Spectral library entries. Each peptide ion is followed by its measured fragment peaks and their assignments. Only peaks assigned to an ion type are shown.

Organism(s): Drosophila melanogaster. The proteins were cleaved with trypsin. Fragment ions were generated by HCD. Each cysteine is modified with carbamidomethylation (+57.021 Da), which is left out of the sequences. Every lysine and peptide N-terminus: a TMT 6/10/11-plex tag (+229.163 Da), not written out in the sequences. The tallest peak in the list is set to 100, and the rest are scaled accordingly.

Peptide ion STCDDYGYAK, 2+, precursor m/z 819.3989
[136.076,16] = Imm-Y, [221.092,2] = internal YG, [230.170,100] = intact tag, [276.066,2] = internal CD, [289.208,12] = a1, [317.203,22] = b1, [376.277,29] = y1, [377.114,2] = internal TCD, [390.257,6] = a2, [391.092,6] = internal CDD
[400.241,2] = b2-H2O, [418.251,12] = b2, [447.315,27] = y2, [492.141,4] = internal TCDD, [550.288,5] = a3, [578.282,6] = b3, [610.378,12] = y3, [667.400,22] = y4, [693.310,34] = b4, [790.325,5] = b5-H2O
[808.337,75] = b5, [810.397,7] = parent-H2O 2+, [830.464,38] = y5, [943.405,5] = a6, [945.493,19] = y6, [971.402,15] = b6, [1028.422,27] = b7, [1060.516,5] = y7, [1163.492,18] = a8, [1191.485,18] = b8
[1220.549,7] = y8, [1234.531,4] = a9, [1244.510,4] = b9-H2O, [1262.521,11] = b9, [1321.593,7] = y9
Chance of being right: 99%

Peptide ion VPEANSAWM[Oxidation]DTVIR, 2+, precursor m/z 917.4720
[112.087,3] = Imm-R-NH3, [158.093,5] = y1-NH3, [159.092,7] = Imm-W, [175.119,29] = y1, [230.170,100] = intact tag, [271.178,5] = y2-NH3, [288.203,7] = y2, [298.140,6] = internal PEA, [301.244,45] = a1, [329.239,37] = b1
[387.273,4] = y3, [412.183,4] = internal PEAN, [471.295,3] = y4-NH3, [488.320,26] = y4, [555.335,4] = b3, [603.347,3] = y5, [827.449,3] = b6, [885.475,18] = parent-CH4SO 2+, [943.505,4] = y8-CH4SO, [1030.537,5] = y9-CH4SO
[1144.578,3] = y10-CH4SO, [1215.617,8] = y11-CH4SO, [1282.629,3] = b10-CH4SO, [1344.657,4] = y12-CH4SO, [1441.711,58] = y13-CH4SO, [1505.716,3] = y13
Chance of being right: 99%

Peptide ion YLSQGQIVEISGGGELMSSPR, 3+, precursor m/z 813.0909
[112.087,2] = Imm-R-NH3, [136.076,4] = Imm-Y, [158.093,3] = y1-NH3, [169.061,2] = internal GE-H2O, [175.119,10] = y1, [185.165,5] = internal IV-CO, [186.088,16] = internal QG, [187.072,3] = internal GE, [198.088,2] = internal SQ-H2O, [201.124,6] = internal LS
[213.160,4] = internal IV, [215.139,6] = internal EI-CO, [216.098,2] = internal SQ, [225.124,2] = internal EI-H2O, [229.119,9] = internal VE, [230.170,9] = intact tag, [243.134,3] = internal EI, [244.093,3] = internal GGE, [255.145,14] = y2-NH3, [272.172,11] = y2
[273.120,2] = internal SQG, [300.156,2] = internal GEL, [301.115,3] = internal GGGE, [314.146,2] = internal QGQ, [342.178,3] = y3-NH3, [342.203,2] = internal IVE, [359.204,8] = y3, [365.239,2] = a1, [386.203,2] = internal LSQG, [393.234,11] = b1
[446.237,10] = y4, [478.324,2] = a2, [506.319,22] = b2, [575.341,9] = b3-H2O, [577.277,9] = y5, [593.351,21] = b3, [690.362,13] = y6, [693.415,4] = a4, [703.400,5] = b4-H2O, [721.410,28] = b4
[778.431,22] = b5, [819.403,3] = y7, [876.426,8] = y8, [878.496,16] = a6, [889.465,3] = b6-NH3, [906.491,100] = b6, [933.448,12] = y9, [972.462,1] = y10-H2O, [990.469,37] = y10, [991.580,5] = a7
[1002.550,2] = b7-NH3, [1019.575,31] = b7, [1059.492,4] = y11-H2O, [1077.501,51] = y11, [1118.644,9] = b8, [1172.571,2] = y12-H2O, [1190.586,18] = y12, [1247.687,12] = b9, [1301.619,4] = y13-H2O, [1319.628,17] = y13
[1418.697,8] = y14
Chance of being right: 99%

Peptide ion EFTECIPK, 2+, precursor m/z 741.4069
[120.081,22] = Imm-F, [133.043,5] = Imm-C(cam), [230.171,100] = intact tag, [331.219,12] = a1, [359.214,20] = b1, [376.277,14] = y1, [473.330,51] = y2, [506.283,8] = b2, [607.332,4] = b3, [736.373,11] = b4
[868.408,9] = a5, [896.405,19] = b5, [976.537,5] = y6, [981.494,7] = a6, [1009.492,7] = b6
Chance of being right: 99%